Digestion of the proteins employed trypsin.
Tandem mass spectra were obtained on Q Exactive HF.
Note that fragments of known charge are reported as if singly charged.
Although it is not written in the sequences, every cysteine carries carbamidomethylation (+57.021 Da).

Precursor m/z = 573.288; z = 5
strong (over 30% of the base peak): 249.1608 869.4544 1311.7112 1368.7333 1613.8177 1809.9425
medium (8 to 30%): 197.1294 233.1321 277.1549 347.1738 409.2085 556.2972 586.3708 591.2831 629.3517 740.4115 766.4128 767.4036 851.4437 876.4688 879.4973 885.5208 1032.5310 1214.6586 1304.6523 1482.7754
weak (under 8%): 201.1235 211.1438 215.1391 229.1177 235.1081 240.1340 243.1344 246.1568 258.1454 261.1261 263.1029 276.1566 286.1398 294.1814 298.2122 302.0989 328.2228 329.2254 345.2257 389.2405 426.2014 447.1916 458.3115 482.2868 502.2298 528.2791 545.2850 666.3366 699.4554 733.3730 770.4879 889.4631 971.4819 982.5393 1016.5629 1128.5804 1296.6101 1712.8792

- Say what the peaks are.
  m/z 233.1321: y4-NH3²⁺
m/z 246.1568: y2
m/z 258.1454: a3
m/z 286.1398: b3
m/z 345.2257: y3
m/z 482.2868: y4
m/z 502.2298: b5-H2O
m/z 591.2831: b6
m/z 629.3517: y5
m/z 733.3730: y13-NH3²⁺
m/z 766.4128: y6
m/z 879.4973: y7
m/z 1016.5629: y8
m/z 1214.6586: y10
m/z 1311.7112: y11
m/z 1368.7333: y12
m/z 1482.7754: y13
m/z 1613.8177: y14
m/z 1712.8792: y15
m/z 1809.9425: y16

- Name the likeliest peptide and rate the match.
  VGEFSAVFDTPVMNGPPTHLHFHVAR [almost certain, 99%]